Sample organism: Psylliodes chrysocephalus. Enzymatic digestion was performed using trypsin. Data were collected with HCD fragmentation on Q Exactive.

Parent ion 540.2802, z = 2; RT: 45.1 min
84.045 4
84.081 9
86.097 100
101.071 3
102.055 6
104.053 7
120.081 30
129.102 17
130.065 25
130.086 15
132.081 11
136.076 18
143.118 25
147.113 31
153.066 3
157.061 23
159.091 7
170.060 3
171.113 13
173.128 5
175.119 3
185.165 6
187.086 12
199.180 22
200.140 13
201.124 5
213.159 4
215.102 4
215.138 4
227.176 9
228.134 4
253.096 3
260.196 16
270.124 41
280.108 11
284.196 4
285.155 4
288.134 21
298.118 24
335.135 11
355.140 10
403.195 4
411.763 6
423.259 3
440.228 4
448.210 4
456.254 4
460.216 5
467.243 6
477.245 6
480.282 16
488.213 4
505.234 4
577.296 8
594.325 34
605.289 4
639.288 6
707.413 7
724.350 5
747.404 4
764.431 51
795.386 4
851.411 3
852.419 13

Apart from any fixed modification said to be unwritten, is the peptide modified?
Negative.

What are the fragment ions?
imm(E-H2O) at 84.045, imm(K-NH3) at 84.081, imm(L/I) at 86.097, a1 at 102.055, y1-H2O at 129.102, y1-NH3 at 130.086, imm(Y) at 136.076, int GL-CO at 143.118, y1 at 147.113, imm(W) at 159.091, int GL at 171.113, int LN-CO at 200.140, int LN at 228.134, y2 at 260.196, int GLN at 285.155, a2 at 288.134, b2-H2O at 298.118, int NGY at 335.135, b3-H2O at 355.140, y3 at 423.259, y8-NH3 2+ at 467.243, y4 at 480.282, y5-NH3 at 577.296, y5 at 594.325, b6-H2O at 639.288, y6 at 707.413, y7-NH3 at 747.404, y7 at 764.431

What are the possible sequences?
EWGLNGYIK
Match probability: 99%

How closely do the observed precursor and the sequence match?
The calculated value is m/z 540.2796, and the resulting error is +1.0 ppm.

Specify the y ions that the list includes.
y1, y2, y3, y4, y5, y6 and y7.

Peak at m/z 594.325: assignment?
The ion y5 gives the peak at m/z 594.325; it corresponds to the last 5 residues (NGYIK), charge 1+.